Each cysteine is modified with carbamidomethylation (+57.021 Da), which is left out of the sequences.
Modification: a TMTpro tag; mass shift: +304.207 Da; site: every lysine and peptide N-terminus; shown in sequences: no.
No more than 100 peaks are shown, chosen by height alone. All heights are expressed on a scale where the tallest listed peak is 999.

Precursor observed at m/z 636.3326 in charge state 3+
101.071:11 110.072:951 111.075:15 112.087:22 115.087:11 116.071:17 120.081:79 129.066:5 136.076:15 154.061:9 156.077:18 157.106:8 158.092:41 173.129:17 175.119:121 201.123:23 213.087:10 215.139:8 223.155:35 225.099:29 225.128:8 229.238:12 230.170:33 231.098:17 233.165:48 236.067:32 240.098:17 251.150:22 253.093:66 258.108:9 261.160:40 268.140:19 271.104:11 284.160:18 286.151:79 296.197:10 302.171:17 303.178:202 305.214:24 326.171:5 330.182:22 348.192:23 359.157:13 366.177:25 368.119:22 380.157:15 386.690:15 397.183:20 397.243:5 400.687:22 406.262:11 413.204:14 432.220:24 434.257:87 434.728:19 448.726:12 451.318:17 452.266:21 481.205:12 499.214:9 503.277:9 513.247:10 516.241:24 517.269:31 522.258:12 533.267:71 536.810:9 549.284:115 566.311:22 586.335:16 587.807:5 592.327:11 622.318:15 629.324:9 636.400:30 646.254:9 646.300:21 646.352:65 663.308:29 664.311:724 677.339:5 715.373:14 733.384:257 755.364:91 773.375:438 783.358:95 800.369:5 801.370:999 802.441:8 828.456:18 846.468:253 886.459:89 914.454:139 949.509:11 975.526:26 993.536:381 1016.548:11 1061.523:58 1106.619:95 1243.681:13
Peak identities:
Imm-Q: 101.071
Imm-H: 110.072
Imm-H iso1: 111.075
Imm-R-NH3: 112.087
Imm-F: 120.081
y1-NH3: 158.092
int. LS-CO: 173.129
y1: 175.119
int. LS: 201.123
int. TE-H2O: 213.087
int. LT: 215.139
int. HL-CO: 223.155
int. DH-CO: 225.099
int. TE: 231.098
int. LF-CO: 233.165
int. EQ-H2O: 240.098
int. HL: 251.150
int. DH: 253.093
int. EQ: 258.108
int. LF: 261.160
int. SLT-H2O: 284.160
y2-NH3: 286.151
int. SLT: 302.171
y2: 303.178
intact tag: 305.214
int. FLS-H2O: 330.182
int. FLS: 348.192
int. TEQ: 359.157
int. DHL: 366.177
int. N[Deamidated]DH: 368.119
a1: 406.262
y3: 432.220
b1: 434.257
b5-H2O(2+): 448.726
int. N[Deamidated]DHL: 481.205
int. DHLF: 513.247
y4-NH3: 516.241
b6-H2O(2+): 522.258
y4: 533.267
b2: 549.284
b7(2+): 587.807
b8-H2O(2+): 622.318
y5-NH3: 629.324
b3-H2O: 646.300
y5: 646.352
b3: 664.311
y6-H2O: 715.373
y6: 733.384
a4: 773.375
b4-H2O: 783.358
b4: 801.370
y7-H2O: 828.456
y7: 846.468
a5: 886.459
b5: 914.454
y8-H2O: 975.526
y8: 993.536
b6: 1061.523
y9: 1106.619
y10: 1243.681
Top candidate: EN[Deamidated]DHLFLSLTEQR
ID confidence: 99%
Mods: deamidation on N2 | Elemental formula: C77[13C]7H132N20[15N]2O28 | Monoisotopic mass: 1905.9757 Da | Error: +0.1 ppm | Share of listed intensity explained: 90% | Backbone bonds with an ion: 12 of 12 | Precursor neutral mass: 1905.976 Da | Residues the ladder does not order: none

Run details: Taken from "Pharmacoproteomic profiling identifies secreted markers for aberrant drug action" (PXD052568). The sample was sourced from Homo sapiens. The study profiled the effects of 46 drugs and 8 tool compounds with different levels of liver-injury concern on the secretome of HepaRG hepatocyte-like cells, using TMT-based proteomics. Intracellular thermal proteome profiling was used to link dysregulated mechanisms to extracellular markers. Recorded for this sample: strain: HepaRG. Proteins were cut into peptides with trypsin.